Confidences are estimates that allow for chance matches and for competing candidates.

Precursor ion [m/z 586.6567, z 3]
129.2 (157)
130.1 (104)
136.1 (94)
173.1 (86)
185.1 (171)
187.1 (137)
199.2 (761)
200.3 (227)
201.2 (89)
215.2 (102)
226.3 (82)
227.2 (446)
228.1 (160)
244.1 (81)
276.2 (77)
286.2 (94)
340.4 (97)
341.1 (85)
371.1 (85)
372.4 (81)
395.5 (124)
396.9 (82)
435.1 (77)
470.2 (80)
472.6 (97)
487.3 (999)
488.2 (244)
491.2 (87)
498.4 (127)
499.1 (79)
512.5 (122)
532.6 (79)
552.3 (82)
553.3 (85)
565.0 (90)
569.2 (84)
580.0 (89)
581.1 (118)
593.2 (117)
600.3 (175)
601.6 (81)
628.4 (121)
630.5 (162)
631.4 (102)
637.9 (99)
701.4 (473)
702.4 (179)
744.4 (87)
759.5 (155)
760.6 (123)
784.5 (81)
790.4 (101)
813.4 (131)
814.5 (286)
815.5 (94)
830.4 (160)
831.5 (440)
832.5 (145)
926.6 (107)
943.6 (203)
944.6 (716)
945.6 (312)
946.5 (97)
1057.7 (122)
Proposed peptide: LLSESVDSLITIPNEK [very high, 99%]
Modifications: none; Chemical formula: C77H132N18O28
Peak annotations:
y2	276.2
y4	487.3
y4²⁺	244.1
y5	600.3
y6	701.4
y7	814.5
b2	227.2
b7	744.4
b8	831.5
b9	944.6
b10	1057.7
b11²⁺	580.0
y4-NH3	470.2
b8-H2O	813.4
a2	199.2
a3	286.2
y4 M+1	488.2
y6 M+1	702.4
y7 M+1	815.5
b8 M+1	832.5
b9 M+1	945.6

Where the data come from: Enzymatic digestion was performed using trypsin. Measured on Orbitrap Fusion (HCD). Low-resolution MS/MS; allow 0.5 m/z on fragment masses.